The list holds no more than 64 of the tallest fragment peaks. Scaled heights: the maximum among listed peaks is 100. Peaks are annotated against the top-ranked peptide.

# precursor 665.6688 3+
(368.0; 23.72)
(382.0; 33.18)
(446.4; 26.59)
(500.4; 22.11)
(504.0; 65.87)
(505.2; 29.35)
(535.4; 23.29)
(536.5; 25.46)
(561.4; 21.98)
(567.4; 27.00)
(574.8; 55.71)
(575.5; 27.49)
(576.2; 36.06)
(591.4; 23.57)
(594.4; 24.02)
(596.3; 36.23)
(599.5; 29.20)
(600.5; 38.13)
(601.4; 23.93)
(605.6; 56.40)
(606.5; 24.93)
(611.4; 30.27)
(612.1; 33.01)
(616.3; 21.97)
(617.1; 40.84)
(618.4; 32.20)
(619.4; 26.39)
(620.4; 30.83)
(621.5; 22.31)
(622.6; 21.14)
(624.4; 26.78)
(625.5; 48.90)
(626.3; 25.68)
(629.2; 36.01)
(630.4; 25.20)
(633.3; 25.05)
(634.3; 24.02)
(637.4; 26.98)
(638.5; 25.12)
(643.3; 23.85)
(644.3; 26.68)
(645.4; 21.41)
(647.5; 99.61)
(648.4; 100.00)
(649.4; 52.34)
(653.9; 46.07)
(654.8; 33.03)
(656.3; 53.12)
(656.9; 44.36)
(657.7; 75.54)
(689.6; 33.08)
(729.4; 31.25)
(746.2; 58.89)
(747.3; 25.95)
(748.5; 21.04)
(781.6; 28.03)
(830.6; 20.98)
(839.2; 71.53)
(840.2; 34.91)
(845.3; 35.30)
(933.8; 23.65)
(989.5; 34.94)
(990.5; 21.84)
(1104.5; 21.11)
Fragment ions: 839.2 b15^2, 504.0 b8^2, 746.2 y6, 605.6 b16^3, 625.5 b11^2, 576.2 b10^2, 845.3 y7, 989.5 y9, 382.0 b6^2, 689.6 b12^2, 618.4 y5, 781.6 b14^2, 446.4 b7^2, 747.3 y6 M+1, 535.4 b4, 616.3 b11-H2O^2, 990.5 y9 M+1, 1104.5 y10
Putative peptide: KIRHNIEDGSVQLADHY - very high
Modified residues: none | Molecular formula: C86H135N27O28 | Explained intensity: 30% | Bond coverage: 10 of 16 | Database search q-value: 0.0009 | Taxon: Aequorea victoria | Observed mass: 1993.985 Da

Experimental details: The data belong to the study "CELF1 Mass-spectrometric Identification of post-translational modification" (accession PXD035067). The sample under study is from Homo sapiens. Recorded for this sample: strain: MCF-10A; material: cells, GFP-CELF1 immunoprecipitate gel band; genotype: overexpression of GFP-tagged wild-type CELF1; extract: chymotrypsin digest. Digestion: chymotrypsin. Run on Orbitrap Fusion Lumos, fragmented with CID. Expect fragment mass errors of up to 0.5 m/z.